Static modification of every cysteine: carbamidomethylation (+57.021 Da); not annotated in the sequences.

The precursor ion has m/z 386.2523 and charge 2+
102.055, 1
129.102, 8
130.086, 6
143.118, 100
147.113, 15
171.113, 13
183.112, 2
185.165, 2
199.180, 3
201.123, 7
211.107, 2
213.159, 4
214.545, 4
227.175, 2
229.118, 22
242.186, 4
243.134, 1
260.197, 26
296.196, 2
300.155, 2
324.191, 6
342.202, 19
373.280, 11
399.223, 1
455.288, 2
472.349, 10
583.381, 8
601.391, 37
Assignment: GIEVILK
Confidence: 99%
Mods: none; Elemental formula: C36H66N8O10; Precursor error: -0.2 ppm; Share of listed intensity explained: 97%; Cleavages seen: 5 of 6; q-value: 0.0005
Fragment ions: 102.055 imm. E, 129.102 y1-18, 130.086 y1-17, 143.118 a2, 147.113 y1, 171.113 b2, 185.165 internal VI-28, 199.180 internal IL-28, 201.123 internal EV-28, 211.107 internal EV-18, 213.159 internal VI, 227.175 internal IL, 229.118 internal EV, 242.186 y2-18, 243.134 internal IE, 260.197 y2, 300.155 b3, 324.191 internal IEV-18, 342.202 internal IEV, 373.280 y3, 399.223 b4, 455.288 internal IEVI, 472.349 y4, 583.381 y5-18, 601.391 y5

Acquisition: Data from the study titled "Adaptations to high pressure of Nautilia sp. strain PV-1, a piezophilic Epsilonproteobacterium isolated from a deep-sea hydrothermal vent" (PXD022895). The biological source of the sample is Nautilia sp. PV-1. Recorded for this sample: strain: PV-1; material: cells; genome: NZ_CP026530. Protease used: trypsin. The peptides were measured on Q Exactive HF.